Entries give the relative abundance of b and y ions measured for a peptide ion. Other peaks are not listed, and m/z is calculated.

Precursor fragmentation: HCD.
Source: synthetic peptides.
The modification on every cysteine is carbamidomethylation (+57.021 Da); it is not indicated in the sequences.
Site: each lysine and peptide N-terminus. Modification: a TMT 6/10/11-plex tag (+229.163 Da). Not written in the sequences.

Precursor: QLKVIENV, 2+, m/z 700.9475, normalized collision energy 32
(118.086 1) "y1";
(232.129 7) "y2";
(358.229 22) "b1";
(361.172 2) "y3";
(464.323 53) "b4^2";
(471.313 10) "b2";
(520.865 76) "b5^2";
(585.387 100) "b6^2";
(642.408 76) "b7^2";
(828.571 5) "b3";
(927.639 7) "b4";
(930.582 8) "y6";
(1040.723 4) "b5";
(1043.666 10) "y7";
(1169.766 3) "b6"

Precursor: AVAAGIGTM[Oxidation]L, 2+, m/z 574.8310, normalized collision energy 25
(132.102 6) "y1";
(279.137 86) "y2";
(301.207 4) "b1";
(380.185 29) "y3";
(400.276 7) "b2";
(437.206 29) "y4";
(471.313 14) "b3";
(542.350 28) "b4";
(550.291 7) "y5";
(599.371 60) "b5";
(607.312 4) "y6";
(712.456 100) "b6";
(769.477 51) "b7";
(870.525 61) "b8"

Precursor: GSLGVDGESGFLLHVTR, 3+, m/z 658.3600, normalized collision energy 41
(175.119 30) "y1";
(256.651 16) "y4^2";
(276.167 15) "y2";
(287.192 7) "b1";
(313.193 3) "y5^2";
(374.224 26) "b2";
(375.235 25) "y3";
(487.308 31) "b3";
(512.294 38) "y4";
(515.296 2) "y9^2";
(544.329 100) "b4";
(625.378 30) "y5";
(643.398 30) "b5";
(738.462 19) "y6";
(758.425 39) "b6";
(815.446 22) "b7";
(885.531 7) "y7";
(942.552 13) "y8";
(944.489 9) "b8";
(1029.584 13) "y9";
(1088.542 10) "b10";
(1215.648 3) "y11";
(1235.611 4) "b11";
(1330.675 2) "y12"

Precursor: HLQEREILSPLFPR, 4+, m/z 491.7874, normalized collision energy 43
(136.589 1) "y2^2";
(175.119 57) "y1";
(184.118 5) "b1^2";
(210.124 2) "y3^2";
(272.172 59) "y2";
(298.510 6) "b5^3";
(304.690 6) "b3^2";
(315.192 13) "y5^2";
(341.524 27) "b6^3";
(367.229 39) "b1";
(369.211 4) "b4^2";
(379.219 4) "b7^3";
(419.240 75) "y3";
(447.261 35) "b5^2";
(480.313 11) "b2";
(511.783 100) "b6^2";
(532.324 53) "y4";
(568.325 52) "b7^2";
(608.372 6) "b3";
(614.364 1) "y10^2";
(624.867 21) "b8^2";
(629.377 36) "y5";
(668.383 16) "b9^2";
(716.409 7) "y6";
(716.909 1) "b10^2";
(737.414 4) "b4";
(1022.558 1) "b6";
(1135.642 2) "b7"

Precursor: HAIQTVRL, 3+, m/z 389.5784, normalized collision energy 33
(132.102 4) "y1";
(184.118 18) "b1^2";
(219.637 11) "b2^2";
(288.203 8) "y2";
(367.229 91) "b1";
(387.271 10) "y3";
(438.266 100) "b2";
(440.266 6) "b6^2";
(488.319 31) "y4";
(551.350 15) "b3";
(616.378 43) "y5";
(679.409 2) "b4";
(729.462 4) "y6"

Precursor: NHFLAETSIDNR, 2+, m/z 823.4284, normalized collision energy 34
(175.119 15) "y1";
(289.162 100) "y2";
(344.213 31) "b1";
(471.256 6) "b6^2";
(481.272 29) "b2";
(521.780 5) "b7^2";
(628.340 19) "b3";
(705.353 11) "y6";
(741.424 18) "b4";
(812.462 12) "b5";
(905.432 14) "y8";
(941.504 13) "b6";
(1018.516 15) "y9";
(1165.585 18) "y10";
(1302.644 11) "y11";
(1357.695 19) "b10"